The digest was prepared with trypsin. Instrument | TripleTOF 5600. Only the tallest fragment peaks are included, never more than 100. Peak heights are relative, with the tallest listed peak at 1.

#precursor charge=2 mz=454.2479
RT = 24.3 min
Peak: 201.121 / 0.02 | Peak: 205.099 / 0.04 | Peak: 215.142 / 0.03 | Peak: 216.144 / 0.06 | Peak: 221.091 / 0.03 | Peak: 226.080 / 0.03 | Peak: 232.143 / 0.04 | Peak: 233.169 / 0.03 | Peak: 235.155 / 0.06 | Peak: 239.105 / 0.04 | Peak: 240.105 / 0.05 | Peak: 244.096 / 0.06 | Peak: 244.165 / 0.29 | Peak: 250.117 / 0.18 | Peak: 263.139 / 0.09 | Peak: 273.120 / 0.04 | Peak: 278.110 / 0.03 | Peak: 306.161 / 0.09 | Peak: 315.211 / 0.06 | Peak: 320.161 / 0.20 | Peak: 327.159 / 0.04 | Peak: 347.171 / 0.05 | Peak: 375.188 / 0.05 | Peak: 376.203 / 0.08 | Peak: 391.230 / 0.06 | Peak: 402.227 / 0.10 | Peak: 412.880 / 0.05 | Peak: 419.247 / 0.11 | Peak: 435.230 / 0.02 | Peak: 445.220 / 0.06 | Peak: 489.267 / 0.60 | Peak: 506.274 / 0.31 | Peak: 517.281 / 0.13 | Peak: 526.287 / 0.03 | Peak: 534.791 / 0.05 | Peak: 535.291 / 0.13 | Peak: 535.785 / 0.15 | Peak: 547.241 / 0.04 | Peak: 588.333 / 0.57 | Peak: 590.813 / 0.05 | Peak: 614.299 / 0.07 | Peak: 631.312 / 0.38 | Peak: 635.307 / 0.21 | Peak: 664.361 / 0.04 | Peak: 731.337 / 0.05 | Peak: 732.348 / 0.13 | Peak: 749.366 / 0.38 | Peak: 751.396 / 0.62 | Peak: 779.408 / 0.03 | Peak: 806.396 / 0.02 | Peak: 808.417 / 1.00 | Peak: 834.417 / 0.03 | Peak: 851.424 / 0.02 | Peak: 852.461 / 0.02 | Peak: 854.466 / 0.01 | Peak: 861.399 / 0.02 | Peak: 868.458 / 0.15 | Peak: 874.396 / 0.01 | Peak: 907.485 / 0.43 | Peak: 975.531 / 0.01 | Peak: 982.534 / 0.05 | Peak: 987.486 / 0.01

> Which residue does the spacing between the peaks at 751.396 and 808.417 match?
They sit 57.021 apart, and that matches glycine (G) (residue mass 57.021).

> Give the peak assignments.
y2 = 244.165, y4 = 402.227, y5 = 489.267, y6 = 588.333, y7 = 751.396, y7++ = 376.203, y8 = 808.417, b3 = 320.161, p = 907.485, int. GY = 221.091, int. YV = 263.139

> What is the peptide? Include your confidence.
1. VGYVSSAPK - 99%

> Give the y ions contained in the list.
y2, y4, y5, y6, y7 and y8.

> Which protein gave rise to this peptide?
Type I keratin S8 (S8, Q90W73), residues 28 to 36 (other genes whose proteins hold it: 3).